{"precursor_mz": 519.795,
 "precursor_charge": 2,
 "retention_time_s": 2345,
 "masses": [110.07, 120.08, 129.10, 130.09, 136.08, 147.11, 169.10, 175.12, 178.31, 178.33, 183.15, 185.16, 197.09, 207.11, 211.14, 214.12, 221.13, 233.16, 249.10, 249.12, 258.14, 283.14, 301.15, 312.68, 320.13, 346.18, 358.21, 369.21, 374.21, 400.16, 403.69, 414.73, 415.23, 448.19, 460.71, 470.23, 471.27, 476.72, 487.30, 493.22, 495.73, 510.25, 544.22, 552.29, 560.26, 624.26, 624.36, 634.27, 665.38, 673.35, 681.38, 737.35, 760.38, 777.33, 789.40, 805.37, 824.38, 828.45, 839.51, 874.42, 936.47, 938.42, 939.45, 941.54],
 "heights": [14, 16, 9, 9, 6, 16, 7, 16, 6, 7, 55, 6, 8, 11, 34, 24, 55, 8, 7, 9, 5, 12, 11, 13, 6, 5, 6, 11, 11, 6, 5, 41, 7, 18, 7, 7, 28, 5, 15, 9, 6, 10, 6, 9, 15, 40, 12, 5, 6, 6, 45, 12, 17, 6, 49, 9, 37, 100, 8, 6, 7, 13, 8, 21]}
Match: PLFGHLAQR
How sure: 99%
Close rivals: -
Formula: C48H75N15O11
Intensity explained: 45%
Backbone bonds with an ion: 7 of 8
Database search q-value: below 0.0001
Neutral mass: 1037.575 Da
Peaks accounted for:
110.07,Imm-H
120.08,Imm-F
175.12,y1
183.15,a2
211.14,b2
312.68,y5^2
358.21,b3
374.21,y3
414.73,y7^2
415.23,b4
471.27,y8^2
487.30,y4
552.29,b5
624.36,y5
665.38,b6
681.38,y6
828.45,y7
941.54,y8

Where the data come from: Species listed for the study: Yarrowia lipolytica and Rhodotorula toruloides. Conditions of this sample: strain: IFO0880; material: cells; method: label-free data-dependent acquisition, Orbitrap Fusion Lumos. Proteolysis was carried out with trypsin. The data were collected using HCD fragmentation.